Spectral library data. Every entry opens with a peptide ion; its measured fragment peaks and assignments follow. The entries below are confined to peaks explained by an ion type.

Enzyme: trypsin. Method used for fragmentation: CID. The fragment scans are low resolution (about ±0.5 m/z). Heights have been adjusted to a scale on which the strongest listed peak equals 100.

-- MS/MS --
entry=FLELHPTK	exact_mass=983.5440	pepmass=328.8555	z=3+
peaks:
110.1|2[imm(H)] 120.1|18[imm(F)] 147.1|2[y1] 233.2|40[a2] 261.1|21[b2] 298.3|15[y5²⁺]
320.8|17[b5²⁺] 345.2|23[y3] 353.8|100[y6-H2O²⁺] 362.8|75[y6²⁺] 419.4|84[y7²⁺] 482.3|4[y4]
595.5|4[y5] 596.4|2[y5 13C]
Conf.: confident, 98%

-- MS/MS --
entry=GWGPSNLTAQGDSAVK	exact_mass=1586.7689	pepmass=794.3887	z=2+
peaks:
404.2|10[y4] 519.3|4[y5] 576.3|17[y6] 577.4|5[y6 13C] 582.3|7[b6-NH3] 644.6|39[y13²⁺]
664.1|18[y14-H2O²⁺] 673.0|100[y14²⁺] 695.4|17[b7-NH3] 696.4|6[b7-NH3 13C] 704.4|13[y7] 705.4|5[y7 13C]
712.3|4[b7] 775.5|27[y8] 785.6|18[parent-H2O²⁺] 867.5|3[b9-NH3] 876.5|43[y9] 877.5|19[y9 13C]
884.4|5[b9] 989.6|14[y10] 990.7|7[y10 13C] 995.5|4[b10-NH3] 1012.7|4[b10] 1103.7|4[y11]
1104.8|4[y11 13C] 1184.5|9[b12] 1185.6|7[b12 13C] 1344.8|4[y14] 1345.8|3[y14 13C]
Conf.: confident, 99%

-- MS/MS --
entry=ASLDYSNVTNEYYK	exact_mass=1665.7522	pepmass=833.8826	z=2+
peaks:
310.1|7[y2] 473.3|14[y3] 532.3|8[b5-H2O] 550.3|10[b5] 602.3|13[y4] 640.8|5[y10²⁺]
716.3|22[y5] 717.5|6[y5 13C] 733.5|6[b7-H2O] 734.4|7[b7-NH3] 745.8|11[y12-H2O²⁺] 751.4|7[b7]
754.8|15[y12²⁺] 798.5|6[y13²⁺] 817.4|100[y6] 818.5|22[y6 13C] 850.5|11[b8] 916.4|20[y7]
951.3|9[b9] 1030.6|38[y8] 1031.5|12[y8 13C] 1065.6|6[b10] 1117.5|65[y9] 1118.6|15[y9 13C]
1177.6|5[b11-NH3] 1194.6|11[b11] 1280.6|30[y10] 1281.6|5[y10 13C] 1395.6|18[y11] 1396.6|9[y11 13C]
1503.6|5[b13-NH3] 1520.6|10[b13]
Conf.: confident, 99%